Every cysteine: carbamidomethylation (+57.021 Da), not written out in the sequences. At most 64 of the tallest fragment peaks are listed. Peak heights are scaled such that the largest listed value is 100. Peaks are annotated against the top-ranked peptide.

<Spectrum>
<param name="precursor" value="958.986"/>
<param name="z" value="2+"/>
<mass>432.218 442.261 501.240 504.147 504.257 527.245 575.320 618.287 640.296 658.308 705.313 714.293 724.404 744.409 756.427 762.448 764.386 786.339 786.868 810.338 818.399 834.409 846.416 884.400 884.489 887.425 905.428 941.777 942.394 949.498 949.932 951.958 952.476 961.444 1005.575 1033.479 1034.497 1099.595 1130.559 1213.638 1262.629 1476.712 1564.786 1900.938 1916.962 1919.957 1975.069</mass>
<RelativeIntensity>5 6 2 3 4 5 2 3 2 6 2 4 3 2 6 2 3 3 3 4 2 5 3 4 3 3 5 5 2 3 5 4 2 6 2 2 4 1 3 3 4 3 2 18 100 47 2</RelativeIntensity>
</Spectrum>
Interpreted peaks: [(1916.962, "prec"), (442.261, "b3"), (756.427, "b6"), (905.428, "y8"), (432.218, "y3"), (887.425, "y8-H2O"), (884.489, "b7"), (618.287, "y5"), (1033.479, "y9"), (818.399, "y7"), (705.313, "y6"), (1099.595, "b9")]
Best hit: K[+72.0211]QISNLQQSISDAEQR (prob. 40%); else anything else (prob. 60%)

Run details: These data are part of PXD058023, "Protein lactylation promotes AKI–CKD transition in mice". Sample organism: Mus musculus. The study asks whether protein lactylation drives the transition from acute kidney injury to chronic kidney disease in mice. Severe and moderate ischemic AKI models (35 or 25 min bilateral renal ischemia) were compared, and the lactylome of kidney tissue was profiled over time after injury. Experimental condition: material: kidney. Cleaved with trypsin. These spectra were measured on timsTOF Pro. Fragment peaks have been charge-reduced to 1+ wherever their charge could be determined.